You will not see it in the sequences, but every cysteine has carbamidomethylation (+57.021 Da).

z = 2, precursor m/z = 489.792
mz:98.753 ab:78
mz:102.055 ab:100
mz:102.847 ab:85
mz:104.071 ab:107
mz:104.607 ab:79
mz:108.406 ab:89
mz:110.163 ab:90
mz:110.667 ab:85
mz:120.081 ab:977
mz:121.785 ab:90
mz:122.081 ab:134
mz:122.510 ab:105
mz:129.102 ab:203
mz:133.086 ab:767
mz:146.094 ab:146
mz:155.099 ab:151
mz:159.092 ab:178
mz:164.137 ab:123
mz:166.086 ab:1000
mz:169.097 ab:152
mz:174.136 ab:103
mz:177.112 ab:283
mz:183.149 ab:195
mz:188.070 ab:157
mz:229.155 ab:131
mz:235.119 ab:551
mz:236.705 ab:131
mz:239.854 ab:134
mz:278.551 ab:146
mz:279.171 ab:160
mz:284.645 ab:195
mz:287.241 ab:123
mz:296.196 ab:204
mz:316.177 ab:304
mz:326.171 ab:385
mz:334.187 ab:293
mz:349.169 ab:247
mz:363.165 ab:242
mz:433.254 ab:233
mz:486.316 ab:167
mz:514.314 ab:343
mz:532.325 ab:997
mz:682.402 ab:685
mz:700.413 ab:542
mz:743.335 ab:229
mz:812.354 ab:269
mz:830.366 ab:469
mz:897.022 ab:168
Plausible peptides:
  HPVVVPALF	0.99
Bond coverage: 6 of 8
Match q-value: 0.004
Protein's organism: Caenorhabditis elegans
Neutral mass: 977.569 Da
Residues whose order the peaks leave open: H1-P2, P6-A7
Fragment ions: 166.086 y1 | 532.325 b5 | 120.081 immonium F | 682.402 b7-H2O | 235.119 b2 | 700.413 b7 | 514.314 b5-H2O | 316.177 b3-H2O | 334.187 b3 | 433.254 b4 | 296.196 internal PVV | 279.171 y2 | 169.097 internal PA

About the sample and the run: This one is from Caenorhabditis elegans. Conditions of this sample: strain: syp-4::ha(ie29); gfp::cosa-1(meIs8); genotype: HA-tagged SYP-4, GFP-tagged COSA-1; material: meiotic nuclei from germline; time: young adult (48 hours after L1); medium: peptone-enriched nematode growth medium with E. coli OP50; treatment: bait: anti-HA antibody (SYP-4::HA); extract: anti-HA immunoprecipitation, in-gel digestion. Cleaved with chymotrypsin.